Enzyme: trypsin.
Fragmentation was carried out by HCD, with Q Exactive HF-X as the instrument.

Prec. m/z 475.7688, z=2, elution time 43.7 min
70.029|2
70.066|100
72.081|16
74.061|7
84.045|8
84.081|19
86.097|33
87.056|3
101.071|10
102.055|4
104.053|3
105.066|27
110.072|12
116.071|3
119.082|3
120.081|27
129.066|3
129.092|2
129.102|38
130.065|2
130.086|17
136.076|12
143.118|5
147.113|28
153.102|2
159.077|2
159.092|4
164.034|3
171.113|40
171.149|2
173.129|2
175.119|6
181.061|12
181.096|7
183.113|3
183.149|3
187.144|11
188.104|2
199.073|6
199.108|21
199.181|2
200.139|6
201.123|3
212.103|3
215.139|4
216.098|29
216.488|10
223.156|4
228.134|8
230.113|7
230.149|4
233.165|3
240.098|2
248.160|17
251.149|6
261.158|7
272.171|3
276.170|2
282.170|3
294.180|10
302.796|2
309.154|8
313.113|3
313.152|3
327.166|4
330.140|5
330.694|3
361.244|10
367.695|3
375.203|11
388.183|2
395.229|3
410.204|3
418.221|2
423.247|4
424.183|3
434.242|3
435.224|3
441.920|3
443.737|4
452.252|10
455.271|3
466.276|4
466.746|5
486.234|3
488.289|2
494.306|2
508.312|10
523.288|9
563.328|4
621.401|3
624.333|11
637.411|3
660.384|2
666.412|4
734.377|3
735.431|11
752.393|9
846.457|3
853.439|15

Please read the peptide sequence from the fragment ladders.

Precursor m/z 475.7688, charge 2+, neutral mass 949.523 Da.

y series read C-terminus first; origin at water plus a proton (19.018):
y1 147.113: +128.095 = K
y2 248.160: +101.047 = T
y3 361.244: +113.084 = L/I
y4 508.312: +147.068 = F
y5 621.401: +113.089 = L/I
End of the y ladder to MH+: 329.13 = a gap that this step does not resolve

The b ladder begins at 1.007 (a proton) and is read from the N-terminus:
b2 216.098: +215.091 = a gap that fits N + T, or Q + S (order open)
b3 330.140: +114.042 = N

That gives {215.091}NLFLTK; these steps do not settle the rest. L = Leu or Ile.

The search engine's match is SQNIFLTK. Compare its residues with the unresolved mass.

Gap 215.091 -> SQ (215.091)
The peptide's calculated mass is 949.523 Da.

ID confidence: very high
What each peak is:
y1-H2O	129.102
immonium L/I	86.097
b2	216.098
y1	147.113
immonium F	120.081
immonium K-NH3	84.081
y2	248.160
y1-NH3	130.086
internal-NIF	375.203
immonium Q	101.071
y4	508.312
y3	361.244
immonium Q-NH3	84.045
immonium T	74.061
b2-NH3	199.073
b3	330.140
y7-H2O²⁺	423.247
y2-H2O	230.149
y5	621.401
b3-NH3	313.113
immonium N	87.056
internal-NIFL	488.289
a2	188.104
Likely interfering peptide: ARNLPLPPPPPPR, charge 3, m/z 474.62; its peaks: y1 175.119, y2 272.171, b4 455.271, y4 466.276, y5 563.328, y6 660.384